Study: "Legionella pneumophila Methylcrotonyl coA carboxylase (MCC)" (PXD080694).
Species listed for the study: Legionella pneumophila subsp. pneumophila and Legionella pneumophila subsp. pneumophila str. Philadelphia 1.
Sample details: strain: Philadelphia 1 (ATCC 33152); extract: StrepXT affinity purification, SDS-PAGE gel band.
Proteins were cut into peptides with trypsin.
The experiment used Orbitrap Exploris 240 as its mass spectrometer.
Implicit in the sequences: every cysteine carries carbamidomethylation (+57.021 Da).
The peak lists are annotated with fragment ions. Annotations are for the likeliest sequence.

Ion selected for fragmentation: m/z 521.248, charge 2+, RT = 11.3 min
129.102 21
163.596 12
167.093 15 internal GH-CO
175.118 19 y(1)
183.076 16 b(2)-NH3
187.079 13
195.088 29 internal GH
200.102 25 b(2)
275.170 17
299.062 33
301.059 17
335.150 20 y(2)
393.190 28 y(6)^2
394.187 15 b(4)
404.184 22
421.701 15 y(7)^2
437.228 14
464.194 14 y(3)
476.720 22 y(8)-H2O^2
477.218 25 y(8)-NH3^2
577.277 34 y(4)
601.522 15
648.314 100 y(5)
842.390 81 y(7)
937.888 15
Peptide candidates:
* AQGHAIECR (confidence 0.99)
Mods: only the fixed ones | Theoretical neutral mass: 1040.4822 Da | Cleavages seen: 7 of 8 | Protein match: Biotin carboxylase (lpg1829, Q5ZUG9) | Residues: 353-361 | Species: Legionella pneumophila | Termini: one end was not made by the enzyme | Order not fixed by the main ion series: A1-Q2